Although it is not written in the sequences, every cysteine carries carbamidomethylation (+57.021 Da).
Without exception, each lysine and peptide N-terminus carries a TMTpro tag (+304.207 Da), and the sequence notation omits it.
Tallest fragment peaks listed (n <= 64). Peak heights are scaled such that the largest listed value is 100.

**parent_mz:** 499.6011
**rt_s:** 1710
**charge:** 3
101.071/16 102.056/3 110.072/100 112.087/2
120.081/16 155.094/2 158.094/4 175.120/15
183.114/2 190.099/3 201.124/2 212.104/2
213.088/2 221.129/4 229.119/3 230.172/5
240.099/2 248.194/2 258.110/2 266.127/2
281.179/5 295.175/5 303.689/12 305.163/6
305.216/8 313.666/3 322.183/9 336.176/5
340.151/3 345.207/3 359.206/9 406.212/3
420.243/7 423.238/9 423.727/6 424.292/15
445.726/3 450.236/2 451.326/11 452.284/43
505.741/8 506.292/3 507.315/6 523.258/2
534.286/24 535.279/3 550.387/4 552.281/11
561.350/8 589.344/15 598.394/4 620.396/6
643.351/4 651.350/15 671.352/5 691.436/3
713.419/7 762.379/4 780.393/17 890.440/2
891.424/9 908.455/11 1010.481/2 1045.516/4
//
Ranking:
  FHQEVETFR (confident)
PTMs: only the fixed ones; Elemental formula: C62[13C]7H102N16[15N]2O19; Backbone bonds with an ion: 7 of 8; Protein's organism: Mus musculus; Observed mass: 1495.781 Da
Peak annotations: {"110.07": "immonium H", "452.28": "b1+", "780.39": "y6+", "101.07": "immonium Q", "120.08": "immonium F", "651.35": "y5+", "424.29": "a1+", "589.34": "b2+", "175.12": "y1+", "552.28": "y4+", "908.46": "y7+", "423.24": "y3+", "891.42": "y7-NH3+", "359.21": "b3++", "305.22": "tag ion", "561.35": "a2+", "423.73": "b4++", "305.16": "y2-NH3+", "295.18": "b2++", "158.09": "y1-NH3+", "762.38": "y6-H2O+", "1045.52": "y8+", "229.12": "EV internal", "406.21": "y3-NH3+", "102.06": "immonium E", "445.73": "y7-H2O++", "523.26": "y8++", "890.44": "y7-H2O+", "258.11": "QE internal", "201.12": "EV-CO internal", "266.13": "HQ internal", "240.10": "QE-H2O internal", "112.09": "immonium R-NH3"}

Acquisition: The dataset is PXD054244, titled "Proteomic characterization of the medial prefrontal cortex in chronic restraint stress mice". Sample from Mus musculus. Recorded for this sample: material: medial prefrontal cortex. Proteins were subjected to digestion with trypsin. Instrument = Orbitrap Fusion Lumos.